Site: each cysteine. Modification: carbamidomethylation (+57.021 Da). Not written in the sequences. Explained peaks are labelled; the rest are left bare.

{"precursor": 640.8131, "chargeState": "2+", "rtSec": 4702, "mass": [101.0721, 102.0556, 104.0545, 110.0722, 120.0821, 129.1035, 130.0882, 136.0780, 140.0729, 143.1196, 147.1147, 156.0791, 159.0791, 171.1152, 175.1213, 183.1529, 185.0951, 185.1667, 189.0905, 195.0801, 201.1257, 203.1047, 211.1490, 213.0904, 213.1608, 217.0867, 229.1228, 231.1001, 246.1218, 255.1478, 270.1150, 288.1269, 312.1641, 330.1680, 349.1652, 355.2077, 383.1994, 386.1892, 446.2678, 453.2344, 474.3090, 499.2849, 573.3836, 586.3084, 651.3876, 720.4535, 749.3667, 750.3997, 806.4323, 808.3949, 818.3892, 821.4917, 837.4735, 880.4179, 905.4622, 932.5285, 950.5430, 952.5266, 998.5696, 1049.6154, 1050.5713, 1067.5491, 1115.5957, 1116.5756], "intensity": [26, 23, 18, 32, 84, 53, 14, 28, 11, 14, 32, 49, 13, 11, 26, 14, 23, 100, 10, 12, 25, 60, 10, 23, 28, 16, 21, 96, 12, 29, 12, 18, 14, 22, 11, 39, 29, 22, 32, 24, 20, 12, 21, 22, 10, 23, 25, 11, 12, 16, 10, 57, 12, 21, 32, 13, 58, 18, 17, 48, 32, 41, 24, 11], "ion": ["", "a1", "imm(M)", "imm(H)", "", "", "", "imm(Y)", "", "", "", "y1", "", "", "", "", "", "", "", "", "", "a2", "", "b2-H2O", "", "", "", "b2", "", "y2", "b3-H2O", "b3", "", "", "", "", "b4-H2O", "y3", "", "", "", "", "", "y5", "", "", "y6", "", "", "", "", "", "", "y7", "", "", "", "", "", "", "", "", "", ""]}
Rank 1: ETGLMYSIMVH
Confidence: 0.99
Other possibilities: none in contention
Modified residues: none | Theoretical neutral mass: 1279.5941 Da | Mass error: +13.7 ppm | Share of listed intensity explained: 30% | Bond coverage: 8 of 10 | Observed mass: 1279.612 Da | Residues whose order the peaks leave open: E1-T2, S7-I8

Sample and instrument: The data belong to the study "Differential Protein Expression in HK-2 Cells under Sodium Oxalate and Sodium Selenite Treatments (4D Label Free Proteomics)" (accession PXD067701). In terms of species, the sample is from Homo sapiens. Sample details: strain: HK-2; material: cells. Enzymatic digestion was performed using trypsin. The instrument in this experiment was Q Exactive; ions were fragmented by HCD.